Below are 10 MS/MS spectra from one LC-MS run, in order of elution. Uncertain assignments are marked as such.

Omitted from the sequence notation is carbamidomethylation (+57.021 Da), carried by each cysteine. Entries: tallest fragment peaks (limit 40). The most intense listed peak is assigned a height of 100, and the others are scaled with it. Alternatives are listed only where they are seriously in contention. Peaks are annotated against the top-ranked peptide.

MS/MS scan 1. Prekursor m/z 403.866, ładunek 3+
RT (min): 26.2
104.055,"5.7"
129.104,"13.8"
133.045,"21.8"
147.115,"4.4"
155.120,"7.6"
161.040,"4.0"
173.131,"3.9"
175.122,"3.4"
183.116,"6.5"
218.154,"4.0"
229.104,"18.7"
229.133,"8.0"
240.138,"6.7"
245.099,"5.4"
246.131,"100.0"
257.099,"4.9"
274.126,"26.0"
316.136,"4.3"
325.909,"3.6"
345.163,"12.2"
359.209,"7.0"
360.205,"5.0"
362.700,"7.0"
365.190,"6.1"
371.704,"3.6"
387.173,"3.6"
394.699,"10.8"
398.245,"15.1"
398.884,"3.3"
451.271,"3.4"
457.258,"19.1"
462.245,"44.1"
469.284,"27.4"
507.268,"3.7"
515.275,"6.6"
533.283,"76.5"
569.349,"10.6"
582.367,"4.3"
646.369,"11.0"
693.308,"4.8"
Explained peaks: 104.055 immonium M, 175.122 y1, 229.133 y4++, 360.205 y3, 457.258 y4
Assignment: KSYQMDPANR
Match confidence: 0.50
Lower-ranked matches: none

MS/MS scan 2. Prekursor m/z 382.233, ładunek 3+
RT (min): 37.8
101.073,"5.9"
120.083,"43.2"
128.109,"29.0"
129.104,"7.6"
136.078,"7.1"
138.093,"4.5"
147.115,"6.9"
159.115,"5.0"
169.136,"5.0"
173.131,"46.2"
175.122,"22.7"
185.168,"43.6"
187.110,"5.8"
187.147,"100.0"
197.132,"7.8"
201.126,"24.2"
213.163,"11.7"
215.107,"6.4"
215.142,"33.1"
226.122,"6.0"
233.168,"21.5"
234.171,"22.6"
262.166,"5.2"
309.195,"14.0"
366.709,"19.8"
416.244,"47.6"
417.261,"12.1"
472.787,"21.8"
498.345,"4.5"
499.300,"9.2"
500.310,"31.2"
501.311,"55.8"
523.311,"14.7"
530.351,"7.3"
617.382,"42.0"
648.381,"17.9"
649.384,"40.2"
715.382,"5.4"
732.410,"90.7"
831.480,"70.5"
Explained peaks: 173.131 a2, 175.122 y1, 185.168 int. IV-CO, 187.110 int. VD-CO, 187.147 int. TI-CO, 197.132 int. TI-H2O, 201.126 b2, 213.163 int. IV, 215.107 int. VD, 215.142 int. TI, 309.195 y5++, 366.709 y6++, 416.244 y7++, 417.261 y3, 472.787 y8++, 523.311 y9++, 530.351 y4, 617.382 y5, 715.382 y6-NH3, 732.410 y6, 831.480 y7
Assignment: VTIVDSLNKR
Match confidence: 0.99
Lower-ranked matches: none
Mods: none
Monoisotopic mass: 1143.6612 Da

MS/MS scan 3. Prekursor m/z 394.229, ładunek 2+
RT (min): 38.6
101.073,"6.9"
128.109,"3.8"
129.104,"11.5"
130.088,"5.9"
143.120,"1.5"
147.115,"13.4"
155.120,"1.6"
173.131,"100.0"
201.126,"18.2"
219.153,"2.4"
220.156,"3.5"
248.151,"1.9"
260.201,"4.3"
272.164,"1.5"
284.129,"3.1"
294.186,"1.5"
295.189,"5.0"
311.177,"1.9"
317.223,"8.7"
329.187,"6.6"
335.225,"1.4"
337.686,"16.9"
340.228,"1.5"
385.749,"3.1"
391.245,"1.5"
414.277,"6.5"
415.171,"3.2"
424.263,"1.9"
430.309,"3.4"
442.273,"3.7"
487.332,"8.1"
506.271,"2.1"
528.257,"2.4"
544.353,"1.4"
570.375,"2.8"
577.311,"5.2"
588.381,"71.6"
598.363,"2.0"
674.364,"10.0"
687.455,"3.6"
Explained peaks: 129.104 y1-H2O, 130.088 y1-NH3, 147.115 y1, 260.201 y2, 337.686 y6++, 391.245 y3, 506.271 y4, 528.257 b5, 577.311 y5, 674.364 y6
Assignment: IPADMLK
Match confidence: 0.99
Lower-ranked matches: none
Mods: none
Monoisotopic mass: 786.4310 Da
Another precursor seems to contribute: TVTGLGLK, 2+, precursor 394.75. Ions: 201.126 b2, 317.223 y3, 430.309 y4, 487.332 y5, 588.381 y6, 687.455 y7

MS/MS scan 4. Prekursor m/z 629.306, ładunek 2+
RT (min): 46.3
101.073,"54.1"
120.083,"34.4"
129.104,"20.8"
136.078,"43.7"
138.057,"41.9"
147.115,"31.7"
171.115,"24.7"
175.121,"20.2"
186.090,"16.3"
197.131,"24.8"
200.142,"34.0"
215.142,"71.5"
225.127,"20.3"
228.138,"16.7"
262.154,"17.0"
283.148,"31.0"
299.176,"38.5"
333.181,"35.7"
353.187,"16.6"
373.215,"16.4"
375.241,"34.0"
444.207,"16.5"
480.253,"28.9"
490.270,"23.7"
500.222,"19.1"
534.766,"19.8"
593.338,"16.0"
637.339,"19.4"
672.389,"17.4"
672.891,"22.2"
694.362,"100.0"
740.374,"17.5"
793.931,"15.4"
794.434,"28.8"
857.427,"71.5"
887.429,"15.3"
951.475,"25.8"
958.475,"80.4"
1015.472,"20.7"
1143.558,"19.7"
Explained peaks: 120.083 immonium F, 129.104 y1-H2O, 147.115 y1, 215.142 a2, 225.127 b2-H2O, 333.181 y3, 353.187 b4-H2O, 444.207 y7++, 480.253 y4, 500.222 b5-H2O, 593.338 y5, 740.374 y6, 951.475 y9-CH4SO, 1015.472 y9
Assignment: ELGAM[Oxidation]M[Oxidation]LFGEK
Match confidence: 0.99
Lower-ranked matches: none
Mods: oxidation on M5 and oxidation on M6
Monoisotopic mass: 1256.5781 Da
Protein match: Alanine--tRNA ligase (alaS, A0A1D2KAI1)

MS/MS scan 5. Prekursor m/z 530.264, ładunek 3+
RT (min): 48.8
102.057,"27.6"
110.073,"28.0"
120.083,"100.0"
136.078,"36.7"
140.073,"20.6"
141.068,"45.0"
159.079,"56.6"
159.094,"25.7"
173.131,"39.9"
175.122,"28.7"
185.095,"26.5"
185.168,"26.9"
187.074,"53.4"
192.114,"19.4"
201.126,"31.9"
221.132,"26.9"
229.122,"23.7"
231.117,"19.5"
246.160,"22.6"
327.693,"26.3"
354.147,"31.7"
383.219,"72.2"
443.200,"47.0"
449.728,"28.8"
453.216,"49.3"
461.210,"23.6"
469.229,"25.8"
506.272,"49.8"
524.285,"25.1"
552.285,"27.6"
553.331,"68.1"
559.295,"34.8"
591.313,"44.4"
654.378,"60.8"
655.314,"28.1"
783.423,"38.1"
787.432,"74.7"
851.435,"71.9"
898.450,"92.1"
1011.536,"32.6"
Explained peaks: 102.057 immonium E, 110.073 immonium H, 120.083 immonium F, 159.079 a2, 159.094 immonium W, 175.122 y1, 187.074 b2, 354.147 int. TDH, 453.216 int. VTDH, 469.229 y3, 591.313 y4-CH4SO, 655.314 y4, 787.432 y6-CH4SO, 851.435 y6
Assignment: GEVTDHVPVWFM[Oxidation]R
Match confidence: 0.90
Lower-ranked matches: none
Mods: oxidation on M12
Monoisotopic mass: 1587.7504 Da
Protein match: Uroporphyrinogen decarboxylase (hemE, A0A1D2LR59)

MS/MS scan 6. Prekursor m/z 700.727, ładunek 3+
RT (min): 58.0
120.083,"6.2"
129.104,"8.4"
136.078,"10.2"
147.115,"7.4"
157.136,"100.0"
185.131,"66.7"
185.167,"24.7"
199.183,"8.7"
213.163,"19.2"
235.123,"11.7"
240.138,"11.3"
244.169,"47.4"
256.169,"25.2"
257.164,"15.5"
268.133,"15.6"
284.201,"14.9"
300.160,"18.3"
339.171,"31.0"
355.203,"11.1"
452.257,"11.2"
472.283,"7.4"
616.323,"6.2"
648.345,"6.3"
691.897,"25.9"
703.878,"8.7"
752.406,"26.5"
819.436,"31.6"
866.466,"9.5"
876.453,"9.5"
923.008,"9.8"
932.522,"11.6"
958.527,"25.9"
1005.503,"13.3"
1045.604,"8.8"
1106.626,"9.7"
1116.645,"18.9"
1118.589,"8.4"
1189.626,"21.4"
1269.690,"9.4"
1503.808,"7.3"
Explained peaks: 129.104 y1-H2O, 136.078 immonium Y, 147.115 y1, 157.136 a2, 185.131 b2, 185.167 int. IV-CO, 213.163 int. IV, 235.123 int. PH, 244.169 y2, 256.169 b3, 300.160 int. ALD, 355.203 y3-H2O, 472.283 y4, 703.878 y12++, 752.406 y13++, 866.466 y15++, 923.008 y16++, 958.527 y17++, 1106.626 y10, 1269.690 y11, 1503.808 y13
Assignment: ALALDLPHYSAYSLIVEPK
Match confidence: 0.99
Lower-ranked matches: none
Mods: none
Monoisotopic mass: 2099.1303 Da
Protein match: Heme chaperone HemW (hemN, A0A1D2LDX4)

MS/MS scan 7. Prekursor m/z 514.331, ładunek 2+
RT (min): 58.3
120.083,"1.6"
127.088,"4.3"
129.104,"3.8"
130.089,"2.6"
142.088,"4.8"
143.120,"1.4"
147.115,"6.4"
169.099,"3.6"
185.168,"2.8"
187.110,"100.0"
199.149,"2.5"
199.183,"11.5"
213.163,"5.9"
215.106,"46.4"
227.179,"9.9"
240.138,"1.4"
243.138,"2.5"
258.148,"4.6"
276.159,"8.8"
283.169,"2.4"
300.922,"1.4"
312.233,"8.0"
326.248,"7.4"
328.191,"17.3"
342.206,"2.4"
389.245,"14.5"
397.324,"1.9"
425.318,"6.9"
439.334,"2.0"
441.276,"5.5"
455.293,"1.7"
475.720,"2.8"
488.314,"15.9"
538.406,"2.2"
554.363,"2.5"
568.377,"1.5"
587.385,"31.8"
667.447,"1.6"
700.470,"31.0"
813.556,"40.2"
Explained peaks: 129.104 y1-H2O, 130.089 y1-NH3, 147.115 y1, 185.168 int. VL-CO, 187.110 a2, 199.183 int. LL-CO, 213.163 int. VL, 215.106 b2, 227.179 int. LL, 243.138 int. LE, 258.148 y2-H2O, 276.159 y2, 312.233 int. LVV, 326.248 int. VLL, 328.191 b3, 342.206 int. VLE, 389.245 y3, 425.318 int. VLLV, 441.276 b4, 488.314 y4, 587.385 y5, 700.470 y6, 813.556 y7
Assignment: DVLLVVLEK
Match confidence: 0.99
Lower-ranked matches: none
Mods: none
Monoisotopic mass: 1026.6325 Da
Protein match: Segregation and condensation protein B (scpB, A0A1D2KAI4)

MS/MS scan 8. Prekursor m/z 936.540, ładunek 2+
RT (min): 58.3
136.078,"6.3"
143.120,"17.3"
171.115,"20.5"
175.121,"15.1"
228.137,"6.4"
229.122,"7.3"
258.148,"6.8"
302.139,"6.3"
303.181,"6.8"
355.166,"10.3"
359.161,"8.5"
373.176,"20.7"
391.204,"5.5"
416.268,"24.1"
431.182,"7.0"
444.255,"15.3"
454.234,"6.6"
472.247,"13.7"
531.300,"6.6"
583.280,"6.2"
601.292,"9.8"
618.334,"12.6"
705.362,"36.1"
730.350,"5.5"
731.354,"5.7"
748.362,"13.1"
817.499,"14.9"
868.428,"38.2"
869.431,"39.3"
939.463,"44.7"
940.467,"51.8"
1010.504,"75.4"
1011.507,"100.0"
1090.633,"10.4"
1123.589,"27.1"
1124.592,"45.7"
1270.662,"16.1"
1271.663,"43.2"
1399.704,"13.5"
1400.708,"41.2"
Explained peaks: 817.499 y7, 939.463 b9-NH3, 940.467 b9-NH3 isotope, 1090.633 y10
Assignment: LLNNLDVSSVPTLM[Oxidation]VIK
Match confidence: 0.60
Lower-ranked matches: none

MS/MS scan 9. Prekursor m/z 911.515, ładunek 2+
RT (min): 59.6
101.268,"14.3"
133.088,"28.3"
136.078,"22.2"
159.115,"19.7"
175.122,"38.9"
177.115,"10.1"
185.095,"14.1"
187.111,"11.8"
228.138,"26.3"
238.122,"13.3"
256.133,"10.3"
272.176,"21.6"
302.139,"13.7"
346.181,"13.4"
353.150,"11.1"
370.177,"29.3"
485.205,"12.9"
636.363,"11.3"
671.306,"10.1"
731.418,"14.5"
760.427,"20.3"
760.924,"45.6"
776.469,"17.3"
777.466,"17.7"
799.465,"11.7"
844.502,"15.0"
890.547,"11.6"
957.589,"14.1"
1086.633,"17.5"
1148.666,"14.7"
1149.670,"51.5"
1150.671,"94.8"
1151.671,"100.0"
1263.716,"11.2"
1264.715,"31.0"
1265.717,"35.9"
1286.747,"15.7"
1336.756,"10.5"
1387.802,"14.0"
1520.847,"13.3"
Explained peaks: 136.078 immonium Y, 175.122 y1, 346.181 b3-H2O, 731.418 y6, 844.502 y7, 957.589 y8, 1086.633 y9, 1286.747 y11, 1387.802 y12
Assignment: ISYATSLELLEEAVKR
Match confidence: 0.90
Lower-ranked matches: none
Mods: none
Monoisotopic mass: 1820.9884 Da
Protein match: Aminotransferase (aspB, A0A1D2K806)

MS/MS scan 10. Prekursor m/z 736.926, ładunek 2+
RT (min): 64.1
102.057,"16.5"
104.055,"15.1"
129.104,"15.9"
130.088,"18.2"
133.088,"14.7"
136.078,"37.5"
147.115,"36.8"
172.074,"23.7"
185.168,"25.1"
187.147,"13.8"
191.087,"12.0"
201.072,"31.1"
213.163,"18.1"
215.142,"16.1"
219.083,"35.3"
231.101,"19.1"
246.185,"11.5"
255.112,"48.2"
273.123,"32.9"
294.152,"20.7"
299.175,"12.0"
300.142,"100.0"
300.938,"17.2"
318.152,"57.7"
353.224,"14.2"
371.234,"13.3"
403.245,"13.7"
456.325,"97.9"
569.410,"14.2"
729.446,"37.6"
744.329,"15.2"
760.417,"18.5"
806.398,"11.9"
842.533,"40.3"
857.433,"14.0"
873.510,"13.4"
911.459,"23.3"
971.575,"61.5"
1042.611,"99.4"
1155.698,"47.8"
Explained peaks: 102.057 immonium E, 104.055 immonium M, 129.104 y1-H2O, 130.088 y1-NH3, 147.115 y1, 185.168 int. VL-CO, 191.087 a2, 201.072 b2-H2O, 213.163 int. VL, 219.083 b2, 246.185 y2, 300.142 b3-H2O, 318.152 b3, 371.234 int. SVLA, 456.325 y4, 569.410 y5, 729.446 y6, 842.533 y7, 971.575 y8, 1042.611 y9, 1155.698 y10
Assignment: MSVLAELCLPLVK
Match confidence: 0.99
Lower-ranked matches: none
Mods: only the fixed ones
Monoisotopic mass: 1471.8142 Da
Protein match: Ribosomal RNA small subunit methyltransferase G (rsmG, A0A1D2KFJ5)

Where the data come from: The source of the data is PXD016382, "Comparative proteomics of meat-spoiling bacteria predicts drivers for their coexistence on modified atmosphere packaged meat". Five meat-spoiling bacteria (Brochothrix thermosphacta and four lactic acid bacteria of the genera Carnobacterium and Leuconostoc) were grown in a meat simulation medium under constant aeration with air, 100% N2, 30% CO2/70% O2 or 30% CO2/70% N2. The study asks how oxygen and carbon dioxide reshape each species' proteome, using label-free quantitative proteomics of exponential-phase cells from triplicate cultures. Cells lysed in 8 M urea by bead beating, reduced (DTT), alkylated (chloroacetamide), trypsin digested, desalted; nanoLC C18 50 min gradient on Q Exactive HF-X, DDA, HCD, positive mode, label-free quantification. Proteins were proteolysed with trypsin. The fragmentation method was HCD, and the measurements were made on Q Exactive HF-X.